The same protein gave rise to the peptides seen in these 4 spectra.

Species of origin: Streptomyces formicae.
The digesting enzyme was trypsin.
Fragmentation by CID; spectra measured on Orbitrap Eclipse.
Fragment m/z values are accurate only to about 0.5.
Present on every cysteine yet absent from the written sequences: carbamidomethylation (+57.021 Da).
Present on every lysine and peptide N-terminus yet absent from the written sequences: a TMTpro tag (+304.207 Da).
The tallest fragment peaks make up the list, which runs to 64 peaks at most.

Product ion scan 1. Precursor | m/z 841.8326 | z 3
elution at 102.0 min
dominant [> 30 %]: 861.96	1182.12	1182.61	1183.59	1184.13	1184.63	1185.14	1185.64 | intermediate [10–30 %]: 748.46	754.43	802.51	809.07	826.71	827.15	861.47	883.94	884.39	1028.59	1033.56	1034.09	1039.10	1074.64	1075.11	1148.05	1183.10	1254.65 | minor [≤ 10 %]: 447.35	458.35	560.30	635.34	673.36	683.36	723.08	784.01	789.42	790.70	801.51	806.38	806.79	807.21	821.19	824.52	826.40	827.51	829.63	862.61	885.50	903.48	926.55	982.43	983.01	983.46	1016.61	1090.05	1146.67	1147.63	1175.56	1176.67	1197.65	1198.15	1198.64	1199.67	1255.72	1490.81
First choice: AALLETLPRPESLAVAELLGR 99%
Peak assignments: {"y16²⁺": 861.96, "b17²⁺": 1033.56, "b5": 802.51, "y12": 1254.65, "y10": 1028.59, "y20²⁺": 1075.11, "y14²⁺": 754.43, "b11²⁺": 748.46, "y19²⁺": 1039.10, "b14²⁺": 884.39, "b4": 673.36, "b3": 560.30, "b19²⁺": 1146.67, "b6": 903.48, "y12 iso1": 1255.72, "b18²⁺": 1090.05, "y14-NH3": 1490.81, "b2": 447.35, "y4": 458.35, "b9²⁺": 635.34, "b7": 1016.61, "y18²⁺": 982.43}

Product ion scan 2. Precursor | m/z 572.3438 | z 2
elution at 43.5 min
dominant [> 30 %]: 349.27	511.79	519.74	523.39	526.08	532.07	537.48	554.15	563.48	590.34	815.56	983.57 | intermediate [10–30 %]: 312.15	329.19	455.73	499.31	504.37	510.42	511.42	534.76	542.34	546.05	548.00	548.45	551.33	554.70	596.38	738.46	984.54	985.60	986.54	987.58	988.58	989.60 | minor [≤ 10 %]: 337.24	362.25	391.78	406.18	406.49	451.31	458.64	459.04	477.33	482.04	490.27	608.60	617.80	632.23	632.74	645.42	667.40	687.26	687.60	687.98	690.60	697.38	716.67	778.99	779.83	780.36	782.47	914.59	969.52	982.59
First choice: TAAPAVPGR 99%
Peak assignments: {"precursor-H2O²⁺": 563.48, "b6": 815.56, "y5": 499.31, "b3": 548.45, "y8": 738.46, "y6": 596.38, "y3": 329.19, "y3-NH3": 312.15, "y7": 667.40, "b2": 477.33, "b8": 969.52, "b1": 406.18, "b4": 645.42}

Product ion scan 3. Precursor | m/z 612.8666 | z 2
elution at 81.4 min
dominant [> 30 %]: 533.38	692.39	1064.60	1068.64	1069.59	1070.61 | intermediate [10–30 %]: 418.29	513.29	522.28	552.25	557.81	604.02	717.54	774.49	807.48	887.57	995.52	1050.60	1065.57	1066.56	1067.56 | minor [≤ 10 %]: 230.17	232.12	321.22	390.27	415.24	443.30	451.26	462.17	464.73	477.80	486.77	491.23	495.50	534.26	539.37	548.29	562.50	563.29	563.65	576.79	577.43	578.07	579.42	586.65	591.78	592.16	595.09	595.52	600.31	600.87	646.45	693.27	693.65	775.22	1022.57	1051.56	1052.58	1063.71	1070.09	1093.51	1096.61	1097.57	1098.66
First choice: LDLAGLYR 99%
Peak assignments: {"y6": 692.39, "b2": 533.38, "b6": 887.57, "precursor-H2O²⁺": 604.02, "b5": 774.49, "y7": 807.48, "b7": 1050.60, "b1": 418.29, "b4": 717.54, "y6 iso1": 693.27, "b3": 646.45, "y3": 451.26, "y2-NH3": 321.22, "a1": 390.27, "y5": 579.42, "y4-NH3": 491.23, "b2 iso1": 534.26, "b7 iso1": 1051.56}

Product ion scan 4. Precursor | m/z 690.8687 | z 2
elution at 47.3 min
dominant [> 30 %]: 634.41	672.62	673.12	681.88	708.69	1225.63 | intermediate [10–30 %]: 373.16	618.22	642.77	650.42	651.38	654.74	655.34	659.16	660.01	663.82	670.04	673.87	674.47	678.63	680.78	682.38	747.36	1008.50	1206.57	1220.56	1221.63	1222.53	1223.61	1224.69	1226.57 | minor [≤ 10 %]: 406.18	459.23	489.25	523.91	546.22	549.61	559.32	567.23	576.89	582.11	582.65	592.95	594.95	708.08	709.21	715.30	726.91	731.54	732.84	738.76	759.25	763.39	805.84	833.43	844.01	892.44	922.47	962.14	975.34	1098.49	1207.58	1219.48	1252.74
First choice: TLDEEATAAR 99%
Peak assignments: {"precursor-H2O²⁺": 681.88, "b3": 634.41, "y7": 747.36, "y6": 618.22, "b9": 1206.57, "y5": 489.25, "b9 iso1": 1207.58, "y9": 975.34, "b1": 406.18, "b5": 892.44, "b4": 763.39}

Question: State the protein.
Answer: Tetratricopeptide repeat protein (KY5_6892, A0A291QJB9).

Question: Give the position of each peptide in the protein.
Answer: TLDEEATAAR (155-164), TAAPAVPGR (301-309), AALLETLPRPESLAVAELLGR (467-487), LDLAGLYR (1185-1192).

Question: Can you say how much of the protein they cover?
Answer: 48 of its 1446 residues (3%).